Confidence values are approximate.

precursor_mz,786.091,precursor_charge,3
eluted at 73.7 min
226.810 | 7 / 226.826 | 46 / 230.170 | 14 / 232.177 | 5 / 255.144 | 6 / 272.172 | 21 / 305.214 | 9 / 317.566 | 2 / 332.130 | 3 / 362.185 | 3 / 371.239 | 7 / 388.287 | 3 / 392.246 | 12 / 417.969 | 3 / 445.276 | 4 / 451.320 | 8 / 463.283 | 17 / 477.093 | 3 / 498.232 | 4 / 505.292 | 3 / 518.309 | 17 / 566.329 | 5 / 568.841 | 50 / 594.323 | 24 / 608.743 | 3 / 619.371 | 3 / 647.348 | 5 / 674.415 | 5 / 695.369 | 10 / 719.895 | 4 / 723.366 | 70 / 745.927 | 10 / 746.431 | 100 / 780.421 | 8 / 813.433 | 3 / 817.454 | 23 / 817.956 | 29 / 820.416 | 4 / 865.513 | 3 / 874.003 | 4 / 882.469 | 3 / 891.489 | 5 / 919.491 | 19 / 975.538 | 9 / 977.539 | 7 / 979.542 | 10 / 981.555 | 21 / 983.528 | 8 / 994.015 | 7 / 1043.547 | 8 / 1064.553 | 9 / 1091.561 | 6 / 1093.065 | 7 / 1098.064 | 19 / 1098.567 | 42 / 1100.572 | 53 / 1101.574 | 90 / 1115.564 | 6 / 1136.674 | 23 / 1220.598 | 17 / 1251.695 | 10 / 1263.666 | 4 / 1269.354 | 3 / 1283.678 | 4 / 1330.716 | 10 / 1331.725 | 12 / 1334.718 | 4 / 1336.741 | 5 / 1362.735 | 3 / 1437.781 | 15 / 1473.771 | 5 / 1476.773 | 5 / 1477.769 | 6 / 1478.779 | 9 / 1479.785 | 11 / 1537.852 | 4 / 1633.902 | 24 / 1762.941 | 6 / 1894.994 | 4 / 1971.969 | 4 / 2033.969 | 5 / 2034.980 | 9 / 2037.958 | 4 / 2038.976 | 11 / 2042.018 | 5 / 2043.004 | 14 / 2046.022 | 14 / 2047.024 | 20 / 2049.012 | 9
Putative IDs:
  (tmtpro)-SAMEPVWN(deam)GK(tmtpro)EFVPR | 99%
Modified residues: a TMTpro tag on the N-terminus, deamidation on N8 and a TMTpro tag on K10 | Formula: C95[13C]14H168N22[15N]4O29S | Share of listed intensity explained: 39% | Bonds covered: 12 of 14 | Order not shown by the fragments: G9-K10, P14-R15
Annotation: 723.366 = b4, 568.841 = y7 2+, 817.956 = y11 2+ 13C, 1633.902 = y11, 594.323 = b3, 817.454 = y11 2+, 1136.674 = y7, 272.172 = y2, 919.491 = b6, 463.283 = b2, 1220.598 = b8, 518.309 = y4, 1437.781 = y9, 392.246 = b1, 695.369 = a4, 1251.695 = y8, 305.214 = whole tag, 780.421 = prec-NH3 3+, 371.239 = y3, 255.144 = y2-NH3, 1762.941 = y12, 647.348 = y5, 566.329 = a3, 891.489 = a6, 820.416 = b5, 498.232 = int PVWN(deam), 445.276 = b2-H2O, 619.371 = int GK(tmtpro)E, 332.130 = int AME

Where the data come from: Proteolytic enzyme: trypsin. Spectra were acquired on Orbitrap Fusion Lumos.